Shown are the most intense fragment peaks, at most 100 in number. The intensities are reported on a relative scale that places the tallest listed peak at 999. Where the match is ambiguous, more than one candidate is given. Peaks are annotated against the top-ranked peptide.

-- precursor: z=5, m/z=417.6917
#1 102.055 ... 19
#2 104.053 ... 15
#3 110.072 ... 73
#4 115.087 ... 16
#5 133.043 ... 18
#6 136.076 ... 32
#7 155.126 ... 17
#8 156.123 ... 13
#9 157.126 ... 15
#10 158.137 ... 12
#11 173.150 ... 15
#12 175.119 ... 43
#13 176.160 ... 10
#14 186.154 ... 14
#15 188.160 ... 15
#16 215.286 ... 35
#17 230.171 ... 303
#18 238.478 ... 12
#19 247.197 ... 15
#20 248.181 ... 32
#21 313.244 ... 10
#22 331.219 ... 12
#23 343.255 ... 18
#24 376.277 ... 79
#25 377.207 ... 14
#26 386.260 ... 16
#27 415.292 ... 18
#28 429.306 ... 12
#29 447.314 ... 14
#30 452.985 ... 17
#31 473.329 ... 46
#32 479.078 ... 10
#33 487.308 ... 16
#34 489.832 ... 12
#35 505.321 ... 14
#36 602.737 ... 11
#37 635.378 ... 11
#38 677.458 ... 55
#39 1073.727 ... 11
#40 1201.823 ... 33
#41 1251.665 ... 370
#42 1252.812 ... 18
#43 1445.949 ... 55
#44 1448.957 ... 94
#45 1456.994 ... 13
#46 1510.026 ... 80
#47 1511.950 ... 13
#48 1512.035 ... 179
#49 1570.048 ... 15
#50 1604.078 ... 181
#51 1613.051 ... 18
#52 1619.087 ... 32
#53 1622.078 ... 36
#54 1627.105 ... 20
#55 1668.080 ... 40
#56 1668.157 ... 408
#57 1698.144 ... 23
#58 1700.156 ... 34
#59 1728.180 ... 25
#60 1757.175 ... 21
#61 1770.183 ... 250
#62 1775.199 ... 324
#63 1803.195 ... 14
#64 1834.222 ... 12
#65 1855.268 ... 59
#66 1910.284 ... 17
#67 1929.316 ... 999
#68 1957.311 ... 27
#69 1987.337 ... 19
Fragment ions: cleaved tag at 230.171 | y1 at 376.277 | y2 at 473.329
What it could be:
#1 (tmt)-AAK(tmt)PK(tmt)K(tmt)APK(tmt): 0.90
Modified residues: a TMT 6/10/11-plex tag on the N-terminus, a TMT 6/10/11-plex tag on K3, a TMT 6/10/11-plex tag on K5, a TMT 6/10/11-plex tag on K6 and a TMT 6/10/11-plex tag on K9; Precursor error: +0.1 ppm; Backbone bonds with an ion: 2 of 8; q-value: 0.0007; Protein: Histone H1.4 (H1-4, P10412); Species: Homo sapiens; Neutral mass: 2083.422 Da

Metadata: Sample from Homo sapiens. Sample conditions: strain: iPSC line with NKX2-1 GFP and SFTPC tdTomato reporters; material: iPSC-derived alveolar epithelial type 2 cells; genotype: doxycycline-inducible KRAS G12D in AAVS1; extract: whole proteome; tmt mix: doxycycline vs vehicle. For digestion, trypsin was used. Instrument: Q Exactive HF-X. Fragment m/z values are singly charged equivalents where a charge could be assigned, and as recorded otherwise.